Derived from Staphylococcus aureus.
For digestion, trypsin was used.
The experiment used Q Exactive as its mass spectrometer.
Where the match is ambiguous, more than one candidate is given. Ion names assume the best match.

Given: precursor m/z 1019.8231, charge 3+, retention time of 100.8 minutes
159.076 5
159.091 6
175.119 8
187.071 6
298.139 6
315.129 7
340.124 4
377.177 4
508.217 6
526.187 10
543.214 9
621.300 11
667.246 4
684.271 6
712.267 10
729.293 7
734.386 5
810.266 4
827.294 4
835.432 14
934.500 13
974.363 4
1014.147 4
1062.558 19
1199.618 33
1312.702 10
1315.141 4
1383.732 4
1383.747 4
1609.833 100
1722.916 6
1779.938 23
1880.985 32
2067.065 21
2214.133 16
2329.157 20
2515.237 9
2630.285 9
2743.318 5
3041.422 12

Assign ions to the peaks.
y1 +R at 175.119, y3 +SD at 377.177, y4 +M at 508.217, y5 +L at 621.300, y6 +I at 734.386, y7 +T at 835.432, y8 +V at 934.500, y9 +Q at 1062.558, y10 +H at 1199.618, y11 +L at 1312.702, y12 +A at 1383.747, y14 +PE at 1609.833, y15 +L at 1722.916, y16 +G at 1779.938, y17 +T at 1880.985, y18 +W at 2067.065, y19 +F at 2214.133, y20 +D at 2329.157, y21 +W at 2515.237, y22++ +N at 1315.141, y23 +N at 2743.318, b2 +DA at 187.071, b3 +Q at 315.129, b5 +NN at 543.214, b6 +W at 729.293, b5-NH3 at 526.187, b6-NH3 at 712.267, b7-NH3 at 827.294, b8-NH3 at 974.363, a2 at 159.076, prec-NH3+++ at 1014.147, int. PEA at 298.139, immonium W at 159.091

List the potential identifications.
DAQNNWDFWTGLPEALHQVTILMSDR
Posterior probability: 99%

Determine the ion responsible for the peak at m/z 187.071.
Peak m/z 187.071 -> b2: the first 2 residues (DA), charge 1+.

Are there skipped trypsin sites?
None present.

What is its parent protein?
Catalase-like protein (katB, Q9L4S2), residues 159 to 184; the same sequence is also encoded elsewhere (other genes: 13).

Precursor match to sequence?
Compared with the calculated m/z (1019.8223), the error amounts to +0.8 ppm.